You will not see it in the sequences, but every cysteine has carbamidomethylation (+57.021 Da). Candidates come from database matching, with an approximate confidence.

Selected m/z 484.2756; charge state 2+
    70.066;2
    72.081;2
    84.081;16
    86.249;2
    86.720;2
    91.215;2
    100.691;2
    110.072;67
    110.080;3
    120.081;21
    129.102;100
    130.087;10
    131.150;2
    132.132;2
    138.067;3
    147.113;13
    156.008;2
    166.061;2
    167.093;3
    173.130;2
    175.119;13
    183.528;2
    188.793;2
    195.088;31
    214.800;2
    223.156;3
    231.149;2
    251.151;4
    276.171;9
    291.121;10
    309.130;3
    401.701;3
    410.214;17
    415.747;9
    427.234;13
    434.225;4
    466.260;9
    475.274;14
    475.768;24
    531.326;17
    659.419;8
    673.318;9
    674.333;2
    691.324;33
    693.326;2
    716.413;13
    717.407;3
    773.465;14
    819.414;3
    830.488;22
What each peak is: y1 at 175.119, y5 at 531.326, y6 at 659.419, y7 at 773.465, y8 at 830.488, y8++ at 415.747, b2 at 195.088, b3 at 309.130, b3-H2O at 291.121, a2 at 167.093, precursor-H2O++ at 475.274, precursor-NH3++ at 475.768, imm(V) at 72.081, imm(K-NH3) at 84.081, imm(H) at 110.072
Best match: HGNKGVISR (98%)
Molecular formula: C40H70N16O12
Theoretical neutral mass: 966.5359 Da
Mass error: +0.8 ppm
Share of listed intensity explained: 46%
Neutral mass: 966.537 Da
Residues the ladder does not order: G5-S8

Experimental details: Digestion enzyme: trypsin.